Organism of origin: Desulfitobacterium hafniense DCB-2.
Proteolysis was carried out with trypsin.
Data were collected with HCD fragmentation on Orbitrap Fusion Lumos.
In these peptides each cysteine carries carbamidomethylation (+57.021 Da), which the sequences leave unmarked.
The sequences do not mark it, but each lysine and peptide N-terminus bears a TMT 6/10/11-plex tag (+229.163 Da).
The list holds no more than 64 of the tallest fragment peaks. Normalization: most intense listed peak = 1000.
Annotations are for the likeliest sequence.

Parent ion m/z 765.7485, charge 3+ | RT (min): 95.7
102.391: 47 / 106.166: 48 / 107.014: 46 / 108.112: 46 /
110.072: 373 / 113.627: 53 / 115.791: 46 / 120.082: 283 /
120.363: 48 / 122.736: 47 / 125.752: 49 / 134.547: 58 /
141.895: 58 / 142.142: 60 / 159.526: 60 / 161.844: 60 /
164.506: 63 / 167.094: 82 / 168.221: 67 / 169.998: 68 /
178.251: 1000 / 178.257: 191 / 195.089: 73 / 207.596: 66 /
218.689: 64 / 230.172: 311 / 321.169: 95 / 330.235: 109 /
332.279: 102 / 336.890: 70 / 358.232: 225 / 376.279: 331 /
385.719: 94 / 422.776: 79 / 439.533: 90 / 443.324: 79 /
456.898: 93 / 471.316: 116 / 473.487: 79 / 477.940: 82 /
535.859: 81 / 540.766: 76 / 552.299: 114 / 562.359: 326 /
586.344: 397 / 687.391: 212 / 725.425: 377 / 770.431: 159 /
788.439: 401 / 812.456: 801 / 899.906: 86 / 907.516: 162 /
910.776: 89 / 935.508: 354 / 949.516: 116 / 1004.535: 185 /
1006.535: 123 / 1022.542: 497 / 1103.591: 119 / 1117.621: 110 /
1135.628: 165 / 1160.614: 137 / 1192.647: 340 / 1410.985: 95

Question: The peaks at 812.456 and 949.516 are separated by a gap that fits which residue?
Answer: The interval measures 137.060 and matches histidine (H), residue mass 137.059.

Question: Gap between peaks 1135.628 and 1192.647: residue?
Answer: Between the peaks lies a gap of 57.019, matching glycine (G), for which the residue mass is 57.021.

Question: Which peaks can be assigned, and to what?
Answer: 110.072 [immonium H], 120.082 [immonium F], 167.094 [internal GH-CO], 195.089 [internal GH], 230.172 [whole tag], 330.235 [a1], 358.232 [b1], 376.279 [y1], 443.324 [a2], 471.316 [b2], 552.299 [y7++], 562.359 [y2], 586.344 [b3], 687.391 [b4], 725.425 [y3], 770.431 [b5-H2O], 788.439 [b5], 812.456 [y4], 907.516 [a6], 935.508 [b6], 949.516 [y5], 1004.535 [b7-H2O], 1006.535 [y6], 1022.542 [b7], 1103.591 [y7], 1117.621 [b8-H2O], 1135.628 [b8], 1160.614 [y8], 1192.647 [b9]

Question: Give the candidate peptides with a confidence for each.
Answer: QLDTTFSLGPGHSYWK
Chance of being right: 0.99
Lower-ranked matches: n/a

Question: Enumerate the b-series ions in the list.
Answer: b1, b2, b3, b4, b5, b6, b7, b8 and b9.

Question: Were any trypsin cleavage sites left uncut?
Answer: Count: 0.

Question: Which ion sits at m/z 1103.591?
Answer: m/z 1103.591: y7, the last 7 residues (PGHSYWK), charge 1+.

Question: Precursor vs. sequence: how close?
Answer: Against the calculated m/z of 765.7440, the error is +5.9 ppm.